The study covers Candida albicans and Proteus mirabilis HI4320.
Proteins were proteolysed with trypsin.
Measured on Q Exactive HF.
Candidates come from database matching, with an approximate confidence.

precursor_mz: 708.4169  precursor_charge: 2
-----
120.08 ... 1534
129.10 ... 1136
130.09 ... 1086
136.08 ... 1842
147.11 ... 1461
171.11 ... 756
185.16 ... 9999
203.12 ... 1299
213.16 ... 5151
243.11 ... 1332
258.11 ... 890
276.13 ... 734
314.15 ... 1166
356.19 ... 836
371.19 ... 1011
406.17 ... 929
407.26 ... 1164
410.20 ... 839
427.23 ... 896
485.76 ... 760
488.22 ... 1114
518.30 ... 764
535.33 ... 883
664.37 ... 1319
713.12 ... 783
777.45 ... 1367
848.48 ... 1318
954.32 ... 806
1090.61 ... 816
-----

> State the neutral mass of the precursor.
The m/z less the proton mass (1.00728), all multiplied by 2, is 1414.819 Da.

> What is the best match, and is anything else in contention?
1. LVLNQAIEQFLK, probability 0.99

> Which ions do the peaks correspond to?
120.08 is Imm-F, 129.10 is y1-H2O, 130.09 is y1-NH3, 147.11 is y1, 185.16 is a2, 213.16 is b2, 243.11 is NQ internal, 258.11 is EQ internal, 276.13 is QF internal, 314.15 is NQA internal, 356.19 is LNQ internal, 371.19 is IEQ internal, 407.26 is y3, 427.23 is LNQA internal, 518.30 is y4-NH3, 664.37 is y5, 777.45 is y6, 848.48 is y7

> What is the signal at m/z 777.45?
The ion observed at m/z 777.45 is y6. It represents the last 6 residues (IEQFLK), charge 1+.

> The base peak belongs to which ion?
m/z 185.16 is a2: the first 2 residues (LV), charge 1+, minus CO.

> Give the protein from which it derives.
HTH-type transcriptional repressor NsrR (nsrR, B4F272, Proteus mirabilis), residues 106 to 117.